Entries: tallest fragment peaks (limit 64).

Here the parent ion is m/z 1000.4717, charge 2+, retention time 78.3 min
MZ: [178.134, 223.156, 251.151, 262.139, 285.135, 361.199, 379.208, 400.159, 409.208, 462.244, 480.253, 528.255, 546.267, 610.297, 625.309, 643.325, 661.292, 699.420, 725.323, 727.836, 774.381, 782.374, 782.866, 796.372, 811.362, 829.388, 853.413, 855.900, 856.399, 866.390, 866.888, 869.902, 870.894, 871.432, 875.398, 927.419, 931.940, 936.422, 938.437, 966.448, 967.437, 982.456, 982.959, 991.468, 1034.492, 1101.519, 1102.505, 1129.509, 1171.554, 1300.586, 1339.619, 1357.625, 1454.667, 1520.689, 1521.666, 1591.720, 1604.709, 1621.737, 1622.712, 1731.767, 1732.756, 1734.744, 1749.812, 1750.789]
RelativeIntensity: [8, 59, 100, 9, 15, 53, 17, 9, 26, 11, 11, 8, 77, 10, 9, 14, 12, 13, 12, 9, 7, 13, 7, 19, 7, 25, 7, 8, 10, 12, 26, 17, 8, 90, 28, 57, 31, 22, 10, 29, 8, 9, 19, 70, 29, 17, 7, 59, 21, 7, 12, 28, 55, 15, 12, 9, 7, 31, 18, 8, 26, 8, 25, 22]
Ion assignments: 262.139 (y2 +DK), 409.208 (y3 +F), 546.267 (y4 +H), 661.292 (y5 +D), 774.381 (y6 +L), 871.432 (y7 +P), 1034.492 (y8 +Y), 1171.554 (y9 +H), 1300.586 (y10 +E), 1357.625 (y11 +G), 1520.689 (y12 +Y), 1621.737 (y13 +T), 811.362 (y13²⁺), 1749.812 (y14 +Q), 875.398 (y14²⁺), 931.940 (y15²⁺ +L), 251.151 (b2 +HL), 379.208 (b3 +Q), 480.253 (b4 +T), 643.325 (b5 +Y), 829.388 (b7 +GE), 966.448 (b8 +H), 1129.509 (b9 +Y), 1339.619 (b11 +PL), 1454.667 (b12 +D), 727.836 (b12²⁺), 1591.720 (b13 +H), 796.372 (b13²⁺), 869.902 (b14²⁺ +F), 927.419 (b15²⁺ +D), 528.255 (y4-H2O), 853.413 (y7-H2O), 1604.709 (y13-NH3), 1731.767 (y14-H2O), 1732.756 (y14-NH3), 866.390 (y14-H2O²⁺), 866.888 (y14-NH3²⁺), 361.199 (b3-H2O), 462.244 (b4-H2O), 625.309 (b5-H2O), 223.156 (a2), 1101.519 (a9), 991.468 (prec-H2O²⁺), 285.135 (int. HF), 400.159 (int. DHF), 610.297 (int. PLDHF), 725.323 (int. PLDHFD)
Best candidate: HLQTYGEHYPLDHFDK - 99%
Calculated mass: 1998.9224 Da; Mass error: +3.2 ppm; Intensity explained: 86%; Protein: 2-oxoisovalerate dehydrogenase subunit alpha (Bckdha, Q3U3J1); Protein positions: 431-446; Organism: Mus musculus; Neutral mass: 1998.929 Da

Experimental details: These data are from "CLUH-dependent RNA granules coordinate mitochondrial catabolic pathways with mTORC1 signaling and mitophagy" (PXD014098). This sample is of Mus musculus origin. The study asks how the mRNA-binding protein CLUH organises mitochondrial metabolism in liver cells in response to nutrients. Label-free proteomics compared primary hepatocytes from liver-specific Cluh knockout mice and wild-type littermates, under basal glucose-rich medium and after 2 h of HBSS starvation. The sample was digested using trypsin. Fragmentation by HCD; spectra measured on Q Exactive.